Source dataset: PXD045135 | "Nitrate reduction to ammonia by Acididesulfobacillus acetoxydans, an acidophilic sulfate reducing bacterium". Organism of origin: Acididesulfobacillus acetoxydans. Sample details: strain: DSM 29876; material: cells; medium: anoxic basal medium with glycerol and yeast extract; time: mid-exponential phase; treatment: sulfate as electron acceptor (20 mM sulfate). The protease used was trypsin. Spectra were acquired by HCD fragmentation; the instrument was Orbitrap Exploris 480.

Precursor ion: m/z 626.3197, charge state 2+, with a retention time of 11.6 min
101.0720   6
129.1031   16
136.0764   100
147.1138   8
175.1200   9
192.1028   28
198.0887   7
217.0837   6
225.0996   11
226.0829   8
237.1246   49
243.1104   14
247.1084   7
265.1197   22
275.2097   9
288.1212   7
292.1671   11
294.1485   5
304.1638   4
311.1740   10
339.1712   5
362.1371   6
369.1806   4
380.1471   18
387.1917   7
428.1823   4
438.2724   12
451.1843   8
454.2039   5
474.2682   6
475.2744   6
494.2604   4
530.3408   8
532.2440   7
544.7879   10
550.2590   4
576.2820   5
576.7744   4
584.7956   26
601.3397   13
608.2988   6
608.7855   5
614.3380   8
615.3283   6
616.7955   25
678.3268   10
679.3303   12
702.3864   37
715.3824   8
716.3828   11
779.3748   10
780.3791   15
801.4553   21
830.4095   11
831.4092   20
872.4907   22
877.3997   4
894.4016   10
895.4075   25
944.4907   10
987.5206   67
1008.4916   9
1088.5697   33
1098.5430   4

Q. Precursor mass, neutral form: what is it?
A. By the relation M = (m/z − 1.00728) × 2, M is 1250.625 Da.

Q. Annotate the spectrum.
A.
- y1 +K, 147.1138
- y2 +K, 275.2097
- y3 +Y, 438.2724
- y4 +Y, 601.3397
- y5 +T, 702.3864
- y6 +V, 801.4553
- y7 +A, 872.4907
- y8 +D, 987.5206
- y8++, 494.2604
- y9 +T, 1088.5697
- y9++, 544.7879
- b2 +YT, 265.1197
- b3 +D, 380.1471
- b4 +A, 451.1843
- b5 +V, 550.2590
- y1-H2O, 129.1031
- b2-H2O, 247.1084
- b3-H2O, 362.1371
- b5-H2O, 532.2440
- a2, 237.1246
- internal TD, 217.0837
- internal TDA, 288.1212
- internal YK, 292.1671
- internal TDAV, 387.1917
- internal TYY, 428.1823
- immonium Y, 136.0764

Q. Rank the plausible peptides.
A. {"YTDAVTYYKK": "99%"}

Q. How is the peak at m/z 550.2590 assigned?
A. m/z 550.2590 is identified as b5, representing the first 5 residues (YTDAV), charge 1+.

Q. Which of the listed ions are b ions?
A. b2, b3, b4 and b5.

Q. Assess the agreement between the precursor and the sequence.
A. m/z calculated: 626.3164. Resulting error: +5.2 ppm.

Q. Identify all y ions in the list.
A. y1, y2, y3, y4, y5, y6, y7, y8 and y9.